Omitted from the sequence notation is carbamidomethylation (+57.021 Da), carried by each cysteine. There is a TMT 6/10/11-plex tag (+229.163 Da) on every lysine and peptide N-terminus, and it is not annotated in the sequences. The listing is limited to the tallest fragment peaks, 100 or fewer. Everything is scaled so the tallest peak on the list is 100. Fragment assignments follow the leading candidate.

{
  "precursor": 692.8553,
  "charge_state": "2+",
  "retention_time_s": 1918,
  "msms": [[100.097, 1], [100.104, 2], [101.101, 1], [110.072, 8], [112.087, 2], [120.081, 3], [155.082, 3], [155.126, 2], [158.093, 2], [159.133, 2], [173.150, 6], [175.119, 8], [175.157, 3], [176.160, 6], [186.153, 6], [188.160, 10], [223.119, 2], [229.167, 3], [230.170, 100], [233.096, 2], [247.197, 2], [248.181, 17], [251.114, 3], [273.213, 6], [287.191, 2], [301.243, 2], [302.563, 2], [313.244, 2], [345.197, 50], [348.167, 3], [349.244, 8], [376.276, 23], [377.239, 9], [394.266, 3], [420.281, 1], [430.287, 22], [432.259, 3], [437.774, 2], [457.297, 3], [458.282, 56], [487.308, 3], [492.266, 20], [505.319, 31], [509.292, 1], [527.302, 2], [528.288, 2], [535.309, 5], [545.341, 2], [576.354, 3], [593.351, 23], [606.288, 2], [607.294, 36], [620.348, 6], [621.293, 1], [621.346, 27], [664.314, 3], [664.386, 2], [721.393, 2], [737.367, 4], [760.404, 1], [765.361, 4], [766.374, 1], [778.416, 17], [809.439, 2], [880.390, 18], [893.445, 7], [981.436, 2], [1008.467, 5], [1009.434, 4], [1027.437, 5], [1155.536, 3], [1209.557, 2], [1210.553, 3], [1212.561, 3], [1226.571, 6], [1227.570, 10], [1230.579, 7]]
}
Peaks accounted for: imm. F = 120.08; intact tag = 230.17; a1 = 349.24; y1 = 376.28; b1 = 377.24; y2-H2O = 487.31; b2 = 492.27; y2 = 505.32; b3 = 607.29; y3 = 620.35; b4 = 664.31; y4 = 721.39; a5 = 737.37; y5-H2O = 760.40; b5 = 765.36; y5 = 778.42; b6 = 880.39; y6 = 893.45; a7 = 981.44; y7 = 1008.47; b7 = 1009.43
Rank 1: FN[+0.9840]DGTDEK
Confidence: 99%
Modifications: deamidation on N2
Formula: C54[13C]8H95N11[15N]2O22
Mass error: +2.7 ppm
Backbone bonds with an ion: 7 of 7
From protein: ATP synthase F(1) complex subunit alpha, mitochondrial (Atp5f1a, Q03265)
Protein positions: 232-239
Taxon: Mus musculus
Precursor neutral mass: 1383.696 Da
Residues whose order the peaks leave open: none

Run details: Taxon: Mus musculus. Recorded for this sample: material: skeletal muscle. Enzyme: trypsin. These spectra were measured on Q Exactive HF.